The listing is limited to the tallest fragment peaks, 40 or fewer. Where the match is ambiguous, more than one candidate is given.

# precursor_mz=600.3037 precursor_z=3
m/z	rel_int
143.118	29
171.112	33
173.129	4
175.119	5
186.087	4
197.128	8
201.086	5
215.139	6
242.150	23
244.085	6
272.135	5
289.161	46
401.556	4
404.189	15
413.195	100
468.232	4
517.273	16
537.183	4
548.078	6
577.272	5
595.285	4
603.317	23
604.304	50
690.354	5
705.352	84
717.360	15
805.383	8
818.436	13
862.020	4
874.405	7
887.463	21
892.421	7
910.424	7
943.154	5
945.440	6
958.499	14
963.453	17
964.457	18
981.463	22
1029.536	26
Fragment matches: 705.352: y6+, 604.304: y5+, 289.161: y2+, 242.150: internal-LQ, 981.463: b9+, 964.457: b9-H2O+ isotope, 963.453: b9-H2O+, 517.273: y4+, 404.189: y3+, 958.499: y9-H2O+, 818.436: y7+, 805.383: b7-H2O+, 892.421: b8-H2O+, 910.424: b8+, 215.139: a2+, 175.119: y1+, 577.272: b5-H2O+, 272.135: y2-NH3+, 690.354: b6-H2O+, 595.285: b5+
Call: ELQHSLDSAITSLDNR
Certainty: very high, 99%
Competing matches: -
Modifications: none
Molecular formula: C74H123N23O29
Theoretical neutral mass: 1797.8857 Da
Precursor mass error: +2.0 ppm
Cleavages seen: 9 of 15
Source protein: Elongation factor G (fusA, A0A2K8UCW1)
Order taken from the database: E1-S5, L6-S8

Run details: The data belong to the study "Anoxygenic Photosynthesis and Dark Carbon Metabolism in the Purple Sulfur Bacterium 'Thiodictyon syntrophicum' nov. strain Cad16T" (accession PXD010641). Source organism: Candidatus Thiodictyon syntrophicum str. Cad16. Sample details: strain: Cad16T; genome: GCA_002813775.1; material: cells from in situ dialysis bag culture; medium: autotrophic Pfennig's medium II; setting: Lake Cadagno chemocline, in situ. enzyme=trypsin. MS instrument: Q Exactive | fragmentation: HCD.